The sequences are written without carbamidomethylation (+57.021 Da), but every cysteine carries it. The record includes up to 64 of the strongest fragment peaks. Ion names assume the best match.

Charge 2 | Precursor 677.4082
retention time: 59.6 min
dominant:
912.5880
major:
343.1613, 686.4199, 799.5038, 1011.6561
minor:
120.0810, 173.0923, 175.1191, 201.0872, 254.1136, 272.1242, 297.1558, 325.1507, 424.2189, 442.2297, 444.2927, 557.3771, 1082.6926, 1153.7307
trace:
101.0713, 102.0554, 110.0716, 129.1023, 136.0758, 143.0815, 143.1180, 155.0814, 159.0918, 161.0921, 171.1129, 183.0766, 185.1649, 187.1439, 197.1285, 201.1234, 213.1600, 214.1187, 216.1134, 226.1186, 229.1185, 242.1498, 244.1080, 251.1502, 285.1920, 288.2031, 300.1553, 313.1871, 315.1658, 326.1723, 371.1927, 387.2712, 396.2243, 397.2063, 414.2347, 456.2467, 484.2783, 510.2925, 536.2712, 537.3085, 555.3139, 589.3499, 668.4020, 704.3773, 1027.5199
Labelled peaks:
* 102.0554 = a1
* 143.0815 = AA internal
* 143.1180 = AV-CO internal
* 171.1129 = AV internal
* 173.0923 = a2
* 175.1191 = y1
* 183.0766 = b2-H2O
* 185.1649 = VL-CO internal
* 201.0872 = b2
* 213.1600 = VL internal
* 214.1187 = AAA internal
* 242.1498 = AAV internal
* 254.1136 = b3-H2O
* 272.1242 = b3
* 288.2031 = y2
* 300.1553 = EIG internal
* 313.1871 = AAAV internal
* 315.1658 = a4
* 325.1507 = b4-H2O
* 343.1613 = b4
* 387.2712 = y3
* 414.2347 = a5
* 424.2189 = b5-H2O
* 442.2297 = b5
* 444.2927 = y4
* 537.3085 = b6-H2O
* 555.3139 = b6
* 557.3771 = y5
* 668.4020 = b7
* 686.4199 = y6
* 799.5038 = y7
* 912.5880 = y8
* 1011.6561 = y9
* 1082.6926 = y10
* 1153.7307 = y11
Rank 1: EAAAVLLEIGVIR (near certain)
PTMs: none; Molecular formula: C61H108N16O18; Calculated mass: 1352.8028 Da; Matched intensity: 80%; Source protein: ABC transporter permease (H16_A3022, Q0K7C4); Location: 295-307; Organism: Cupriavidus necator; Precursor neutral mass: 1352.802 Da; Order not shown by the fragments: E1-A2

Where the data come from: Species of origin: Cupriavidus necator H16. Conditions of this sample: strain: H16 (DSM 428); genome: GCA_000009285.2; material: whole cells; setting: chemostat steady state; medium: minimal medium, ammonium limitation (fructose carbon source); dilution rate: 0.20 per hour. Proteolysis: trypsin. Recorded with HCD fragmentation (instrument: Q Exactive HF).